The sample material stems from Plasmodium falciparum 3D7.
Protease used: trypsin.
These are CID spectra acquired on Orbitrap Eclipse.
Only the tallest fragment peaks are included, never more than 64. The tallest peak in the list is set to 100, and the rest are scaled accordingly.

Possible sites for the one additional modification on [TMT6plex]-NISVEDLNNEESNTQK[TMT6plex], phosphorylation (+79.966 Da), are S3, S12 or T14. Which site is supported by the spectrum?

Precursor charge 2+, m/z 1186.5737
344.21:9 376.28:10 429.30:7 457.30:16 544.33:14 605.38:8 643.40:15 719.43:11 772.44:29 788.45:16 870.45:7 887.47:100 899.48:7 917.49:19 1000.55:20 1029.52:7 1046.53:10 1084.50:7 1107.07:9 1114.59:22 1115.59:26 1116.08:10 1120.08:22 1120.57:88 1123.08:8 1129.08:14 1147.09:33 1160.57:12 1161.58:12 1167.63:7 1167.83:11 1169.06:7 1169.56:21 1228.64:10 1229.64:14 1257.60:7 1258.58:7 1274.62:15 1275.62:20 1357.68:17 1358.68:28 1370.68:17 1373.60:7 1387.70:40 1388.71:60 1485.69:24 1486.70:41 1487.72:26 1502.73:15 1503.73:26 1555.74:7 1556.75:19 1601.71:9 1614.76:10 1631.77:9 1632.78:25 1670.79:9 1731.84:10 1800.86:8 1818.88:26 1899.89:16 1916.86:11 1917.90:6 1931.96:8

The ion evidence from y3 at 605.38 and y4 at 719.43 matches a modified S12 and not a modification on T14. With the modification on S12 there is a fit to b5 at 772.44, b6 at 887.47 and y10 at 1485.69; with it on S3 there is not. Assigned site S12: [TMT6plex]-NISVEDLNNEES[Phospho]NTQK[TMT6plex].

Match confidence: confident
Explained peaks: 344.21: b1, 376.28: y1, 429.30: a2, 457.30: b2, 544.33: b3, 605.38: y3, 643.40: b4, 719.43: y4, 772.44: b5, 788.45: y5-H3PO4, 887.47: b6, 917.49: y6-H3PO4, 1000.55: b7, 1046.53: y7-H3PO4, 1114.59: b8, 1115.59: b8 isotope, 1160.57: y8-H3PO4, 1161.58: y8-H3PO4 isotope, 1228.64: b9, 1229.64: b9 isotope, 1274.62: y9-H3PO4, 1275.62: y9-H3PO4 isotope, 1357.68: b10, 1387.70: y10-H3PO4, 1388.71: y10-H3PO4 isotope, 1485.69: y10, 1486.70: y10 isotope, 1502.73: y11-H3PO4, 1503.73: y11-H3PO4 isotope, 1555.74: b12-H3PO4, 1631.77: y12-H3PO4